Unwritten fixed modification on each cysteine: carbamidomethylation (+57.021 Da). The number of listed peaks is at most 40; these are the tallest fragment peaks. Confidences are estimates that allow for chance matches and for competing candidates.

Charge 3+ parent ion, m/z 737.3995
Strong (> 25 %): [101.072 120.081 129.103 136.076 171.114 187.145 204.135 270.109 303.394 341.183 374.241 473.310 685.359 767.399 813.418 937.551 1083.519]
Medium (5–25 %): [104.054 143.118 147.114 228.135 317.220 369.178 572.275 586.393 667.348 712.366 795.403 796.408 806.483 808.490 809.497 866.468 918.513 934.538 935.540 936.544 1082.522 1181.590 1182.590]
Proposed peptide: TPPEFLQPGDVVQSEIVGLGK
Certainty: very high, 98%
Calculated mass: 2209.1630 Da; Precursor mass error: +6.2 ppm; Share of listed intensity explained: 67%; Bonds covered: 11 of 20
Peak labels: 270.11 (internal-PGD), 813.42 (b7), 374.24 (y4), 204.14 (y2), 685.36 (b6), 129.10 (y1-H2O), 473.31 (y5), 120.08 (Imm-F), 1083.52 (b10 13C), 171.11 (a2), 101.07 (Imm-Q), 1082.52 (b10), 369.18 (internal-PGDV), 795.40 (b7-H2O), 147.11 (y1), 1182.59 (b11 13C), 1181.59 (b11), 228.14 (internal-VQ), 572.28 (b5), 317.22 (y3), 712.37 (internal-PPEFLQ), 586.39 (y6), 667.35 (b6-H2O)

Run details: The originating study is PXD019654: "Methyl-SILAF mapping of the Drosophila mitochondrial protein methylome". The sample was prepared from Drosophila melanogaster. Digested with trypsin. The method of fragmentation was HCD.